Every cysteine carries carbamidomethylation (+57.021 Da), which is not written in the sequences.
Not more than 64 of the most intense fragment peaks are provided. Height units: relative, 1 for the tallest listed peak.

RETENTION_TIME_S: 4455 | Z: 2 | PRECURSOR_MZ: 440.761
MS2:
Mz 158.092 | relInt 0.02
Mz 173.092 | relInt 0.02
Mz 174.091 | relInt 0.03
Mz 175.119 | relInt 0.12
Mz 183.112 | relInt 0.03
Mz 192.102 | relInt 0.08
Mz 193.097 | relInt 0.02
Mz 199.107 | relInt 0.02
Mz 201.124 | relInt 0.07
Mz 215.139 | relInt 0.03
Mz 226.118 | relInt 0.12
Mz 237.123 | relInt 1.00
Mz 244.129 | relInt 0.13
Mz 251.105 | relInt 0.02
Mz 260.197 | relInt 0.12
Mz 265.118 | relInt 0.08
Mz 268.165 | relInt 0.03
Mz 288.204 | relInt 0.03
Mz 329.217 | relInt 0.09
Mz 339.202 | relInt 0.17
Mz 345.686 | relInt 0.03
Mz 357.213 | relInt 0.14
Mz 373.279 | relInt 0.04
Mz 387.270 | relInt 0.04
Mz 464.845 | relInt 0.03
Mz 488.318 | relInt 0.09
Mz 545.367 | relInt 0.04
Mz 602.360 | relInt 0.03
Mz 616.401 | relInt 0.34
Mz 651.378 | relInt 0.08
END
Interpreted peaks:
* 260.197 = y2
* 373.279 = y3
* 545.367 = y5
* 616.401 = y6
* 265.118 = b2
* 237.123 = a2
* 173.092 = AT internal
* 215.139 = TL internal
* 226.118 = AAT-18 internal
* 244.129 = AAT internal
* 357.213 = AATL internal
Interpretation: TYAATLIK
Match probability: 98%
Next best: none in contention
Modifications: none; Elemental formula: C41H69N9O12; Theoretical neutral mass: 879.5066 Da; Share of listed intensity explained: 67%; Backbone bonds with an ion: 4 of 7; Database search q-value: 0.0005; Protein: Resistance-Nodulation-Cell Division (RND) multidrug efflux membrane fusion protein MexE (mexE, Q9I0Y9); Residues: 299-306; Precursor neutral mass: 879.507 Da

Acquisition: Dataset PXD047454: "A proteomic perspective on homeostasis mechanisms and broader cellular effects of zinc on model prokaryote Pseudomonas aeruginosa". This sample is of Pseudomonas aeruginosa PAO1 origin. Sample details: material: cells; medium: M9 minimal medium; time: 16 h (mid-log phase). Enzyme used for proteolysis: trypsin. Instrument used: Q Exactive.